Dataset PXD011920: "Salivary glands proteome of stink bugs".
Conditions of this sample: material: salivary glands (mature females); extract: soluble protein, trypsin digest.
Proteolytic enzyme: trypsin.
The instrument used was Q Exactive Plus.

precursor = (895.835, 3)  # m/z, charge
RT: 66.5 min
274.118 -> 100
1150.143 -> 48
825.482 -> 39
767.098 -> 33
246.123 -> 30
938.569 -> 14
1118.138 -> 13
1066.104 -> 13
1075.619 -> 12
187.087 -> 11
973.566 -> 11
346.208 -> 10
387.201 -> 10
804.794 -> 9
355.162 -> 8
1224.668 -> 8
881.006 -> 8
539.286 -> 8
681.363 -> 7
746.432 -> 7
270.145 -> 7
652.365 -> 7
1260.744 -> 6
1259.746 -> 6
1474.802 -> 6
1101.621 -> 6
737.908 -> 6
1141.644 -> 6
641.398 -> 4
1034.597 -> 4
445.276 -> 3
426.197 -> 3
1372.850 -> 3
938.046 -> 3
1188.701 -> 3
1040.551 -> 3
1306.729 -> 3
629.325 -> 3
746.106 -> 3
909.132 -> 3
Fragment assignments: [(246.123, "a2"), (274.118, "b2"), (346.208, "y3"), (355.162, "internal PAGE"), (387.201, "b3"), (426.197, "internal PAGEA"), (445.276, "y4"), (641.398, "y6"), (767.098, "y22+++"), (804.794, "y23+++"), (825.482, "y8"), (881.006, "y16++"), (938.569, "y9"), (1066.104, "y20++"), (1075.619, "y10"), (1101.621, "y21++"), (1118.138, "y22-CH4SO++"), (1150.143, "y22++"), (1188.701, "y11"), (1259.746, "y12"), (1260.744, "y12 M+1")]
Rank 1: SWLPAGEALLQM[Oxidation]IAIHLPSPVVAQK (0.99)
Calculated monoisotopic mass: 2684.4724 Da | Matched intensity: 78% | Backbone bonds with an ion: 13 of 24 | Measured neutral mass: 2684.483 Da